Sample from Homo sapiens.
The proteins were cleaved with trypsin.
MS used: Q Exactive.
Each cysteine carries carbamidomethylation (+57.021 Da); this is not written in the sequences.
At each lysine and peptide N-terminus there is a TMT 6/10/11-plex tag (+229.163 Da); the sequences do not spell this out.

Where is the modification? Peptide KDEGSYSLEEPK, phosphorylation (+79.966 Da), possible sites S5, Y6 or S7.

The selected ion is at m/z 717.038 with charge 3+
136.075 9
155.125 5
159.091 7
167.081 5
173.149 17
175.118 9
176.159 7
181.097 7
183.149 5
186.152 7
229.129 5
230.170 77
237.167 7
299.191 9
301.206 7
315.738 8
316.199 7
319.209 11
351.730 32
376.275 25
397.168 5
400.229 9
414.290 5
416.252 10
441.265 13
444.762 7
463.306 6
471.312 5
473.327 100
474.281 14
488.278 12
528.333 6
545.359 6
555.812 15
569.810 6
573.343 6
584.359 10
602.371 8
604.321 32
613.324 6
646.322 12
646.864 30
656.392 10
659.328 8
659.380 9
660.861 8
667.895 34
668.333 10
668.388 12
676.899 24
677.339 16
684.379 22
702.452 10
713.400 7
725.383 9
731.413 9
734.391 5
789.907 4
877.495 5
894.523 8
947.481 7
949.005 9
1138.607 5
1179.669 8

The peptide is KDEGSYS[Phospho]LEEPK, with the modification on S7. S7 accounts for b6^2 at 569.810 and b6 at 1138.607, which Y6 cannot do. S7 fits b5^2 at 488.278, b6^2 at 569.810 and b6 at 1138.607; the alternative, S5, fails to.

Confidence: 99%
Assignments: 136.075 [immonium Y], 230.170 [cleaved tag], 237.167 [y2^2], 351.730 [b2^2], 376.275 [y1], 416.252 [b3^2], 444.762 [b4^2], 473.327 [y2], 488.278 [b5^2], 569.810 [b6^2], 584.359 [y3-H2O], 602.371 [y3], 604.321 [b7-H3PO4^2], 660.861 [b8-H3PO4^2], 684.379 [p-H3PO4^3], 702.452 [b2], 713.400 [y4-H2O], 725.383 [b9-H3PO4^2], 731.413 [y4], 789.907 [b10-H3PO4^2], 1138.607 [b6]